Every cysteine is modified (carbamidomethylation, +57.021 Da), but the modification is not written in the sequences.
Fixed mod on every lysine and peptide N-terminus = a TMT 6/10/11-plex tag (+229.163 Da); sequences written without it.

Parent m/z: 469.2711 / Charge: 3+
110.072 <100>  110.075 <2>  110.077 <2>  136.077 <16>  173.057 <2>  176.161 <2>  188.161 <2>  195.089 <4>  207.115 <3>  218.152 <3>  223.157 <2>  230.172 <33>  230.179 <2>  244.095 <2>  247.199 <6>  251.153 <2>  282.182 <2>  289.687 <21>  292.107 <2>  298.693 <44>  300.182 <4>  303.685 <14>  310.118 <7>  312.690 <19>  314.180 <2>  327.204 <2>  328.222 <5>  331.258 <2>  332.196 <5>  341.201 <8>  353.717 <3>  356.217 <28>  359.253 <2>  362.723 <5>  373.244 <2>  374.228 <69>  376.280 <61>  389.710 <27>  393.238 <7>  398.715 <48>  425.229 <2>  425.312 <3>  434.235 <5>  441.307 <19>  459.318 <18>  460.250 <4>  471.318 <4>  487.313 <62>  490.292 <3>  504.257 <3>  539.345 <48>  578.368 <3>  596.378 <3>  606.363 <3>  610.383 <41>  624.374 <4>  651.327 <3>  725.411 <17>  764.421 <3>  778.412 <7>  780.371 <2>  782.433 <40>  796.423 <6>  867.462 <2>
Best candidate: not identified
Precursor neutral mass: 1404.791 Da

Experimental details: This one is from Desulfitobacterium hafniense DCB-2. Recorded for this sample: strain: DCB-2; material: cells; extract: OFF-Gel peptide fraction; fraction: 09. Digestion was done with trypsin. Mass spectrometer: Orbitrap Fusion Lumos. Fragmentation method: HCD.